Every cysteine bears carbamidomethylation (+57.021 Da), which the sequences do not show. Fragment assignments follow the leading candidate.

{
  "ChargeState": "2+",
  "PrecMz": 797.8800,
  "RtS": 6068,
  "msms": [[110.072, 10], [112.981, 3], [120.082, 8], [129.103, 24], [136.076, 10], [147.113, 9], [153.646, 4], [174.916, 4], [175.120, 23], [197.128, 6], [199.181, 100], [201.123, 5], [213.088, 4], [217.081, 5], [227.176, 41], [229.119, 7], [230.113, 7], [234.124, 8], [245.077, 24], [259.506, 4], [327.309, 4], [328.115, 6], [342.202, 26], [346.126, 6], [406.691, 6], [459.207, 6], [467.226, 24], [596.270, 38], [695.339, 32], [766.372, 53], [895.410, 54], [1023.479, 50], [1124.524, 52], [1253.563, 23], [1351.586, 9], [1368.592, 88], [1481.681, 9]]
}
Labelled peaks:
136.076 → imm Y
175.120 → y1
199.181 → a2
201.123 → int(LD-CO)
217.081 → int(DE-CO)
227.176 → b2
229.119 → int(LD)
230.113 → int(TQ)
245.077 → int(DE)
328.115 → int(DET-H2O)
342.202 → b3
346.126 → int(DET)
459.207 → int(LDET)
467.226 → y3
596.270 → y4
695.339 → y5
766.372 → y6
895.410 → y7
1023.479 → y8
1124.524 → y9
1253.563 → y10
1351.586 → y11-NH3
1368.592 → y11
1481.681 → y12
Best hit: ILDETQEAVEYQ[Deamidated]R
ID confidence: 90%
Formula: C68H107N17O27; Mass error: -4.3 ppm; From protein: Charged multivesicular body protein 6 (CHMP6, Q96FZ7); Location: 126-138; Species: Homo sapiens; Precursor neutral mass: 1593.745 Da

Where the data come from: organism=Homo sapiens. Sample conditions: strain: HEK293T; material: cells; method: Q Exactive, data-dependent MS/MS. The digest was prepared with trypsin. Fragmentation used: HCD.